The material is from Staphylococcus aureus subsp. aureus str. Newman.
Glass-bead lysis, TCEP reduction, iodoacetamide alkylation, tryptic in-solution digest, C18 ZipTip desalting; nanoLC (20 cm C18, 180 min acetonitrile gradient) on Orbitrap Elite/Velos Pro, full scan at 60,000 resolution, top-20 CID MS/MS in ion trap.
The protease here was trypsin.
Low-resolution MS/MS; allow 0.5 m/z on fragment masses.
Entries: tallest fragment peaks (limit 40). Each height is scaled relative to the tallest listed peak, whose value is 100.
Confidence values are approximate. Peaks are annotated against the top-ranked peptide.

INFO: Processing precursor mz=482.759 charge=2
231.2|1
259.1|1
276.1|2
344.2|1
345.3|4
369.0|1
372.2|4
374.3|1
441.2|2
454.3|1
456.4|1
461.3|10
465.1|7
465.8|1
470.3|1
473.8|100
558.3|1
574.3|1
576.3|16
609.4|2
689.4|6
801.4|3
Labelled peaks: 345.3 (y6²⁺); 372.2 (b3-NH3); 461.3 (y4); 473.8 (prec-H2O²⁺); 576.3 (y5); 689.4 (y6); 801.4 (b7-NH3)
Candidate peptides:
1. QFLDSNIK [99%]
Modified residues: none; Molecular formula: C43H69N11O14; Explained intensity: 85%; Backbone bonds with an ion: 3 of 7; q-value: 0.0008; Protein: UDP-glucose 4-epimerase (capE, A0A0H3K6B9); Residues: 23-30; Organism: Staphylococcus aureus; Neutral mass: 963.503 Da